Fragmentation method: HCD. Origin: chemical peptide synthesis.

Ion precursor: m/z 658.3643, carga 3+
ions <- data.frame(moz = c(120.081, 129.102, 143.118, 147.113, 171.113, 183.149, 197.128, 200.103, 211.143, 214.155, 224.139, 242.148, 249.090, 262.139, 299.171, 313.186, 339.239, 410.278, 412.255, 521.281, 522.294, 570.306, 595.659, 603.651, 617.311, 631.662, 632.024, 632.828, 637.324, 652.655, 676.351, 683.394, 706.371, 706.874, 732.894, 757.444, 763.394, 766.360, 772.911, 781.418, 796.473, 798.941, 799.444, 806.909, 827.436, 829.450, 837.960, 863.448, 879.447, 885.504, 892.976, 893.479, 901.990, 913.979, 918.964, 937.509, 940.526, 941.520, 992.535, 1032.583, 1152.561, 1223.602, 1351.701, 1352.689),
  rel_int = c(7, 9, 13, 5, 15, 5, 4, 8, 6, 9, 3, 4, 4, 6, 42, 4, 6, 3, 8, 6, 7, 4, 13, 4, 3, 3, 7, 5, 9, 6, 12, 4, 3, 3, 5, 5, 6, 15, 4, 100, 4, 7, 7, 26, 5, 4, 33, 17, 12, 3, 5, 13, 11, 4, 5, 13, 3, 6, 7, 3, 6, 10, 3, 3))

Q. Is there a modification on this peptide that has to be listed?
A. Yes, the peptide bears carbamidomethylation on C9.

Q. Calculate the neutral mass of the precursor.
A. Neutral mass = 3 × (m/z − 1.00728) = 1972.071 Da.

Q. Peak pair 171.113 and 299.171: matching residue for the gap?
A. For a gap of 128.058, the match is glutamine (Q), with residue mass 128.059.

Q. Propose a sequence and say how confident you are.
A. VAQLPLKAC[Carbamidomethyl]LLEDFLDK
Chance of being right: 0.99
Could also be: n/a

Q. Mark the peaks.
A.
m/z 120.081: immonium F
m/z 129.102: y1-H2O
m/z 143.118: a2
m/z 147.113: y1
m/z 171.113: b2
m/z 183.149: internal LP-CO
m/z 200.103: internal AQ
m/z 211.143: internal LP
m/z 214.155: internal QL-CO
m/z 242.148: internal QL
m/z 262.139: y2
m/z 299.171: b3
m/z 313.186: internal AQL
m/z 339.239: internal PLK
m/z 410.278: internal PLKA
m/z 412.255: b4
m/z 522.294: y4
m/z 570.306: internal PLKAC[Carbamidomethyl]
m/z 637.324: y5
m/z 676.351: y11²⁺
m/z 683.394: internal PLKAC[Carbamidomethyl]L
m/z 732.894: y12²⁺
m/z 766.360: y6
m/z 772.911: y13-NH3²⁺
m/z 781.418: y13²⁺
m/z 829.450: y14-NH3²⁺
m/z 837.960: y14²⁺
m/z 879.447: y7
m/z 892.976: y15-H2O²⁺
m/z 893.479: y15-NH3²⁺
m/z 901.990: y15²⁺
m/z 937.509: y16²⁺
m/z 992.535: y8
m/z 1152.561: y9
m/z 1223.602: y10
m/z 1351.701: y11

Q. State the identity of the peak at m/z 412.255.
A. Peak at m/z 412.255, assigned b4: the first 4 residues (VAQL), charge 1+.

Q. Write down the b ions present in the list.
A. b2, b3 and b4.

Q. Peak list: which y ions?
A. y1, y2, y4, y5, y6, y7, y8, y9, y10, y11, y12, y13, y14, y15 and y16.

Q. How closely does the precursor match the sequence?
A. +0.4 ppm, based on a calculated m/z of 658.3641.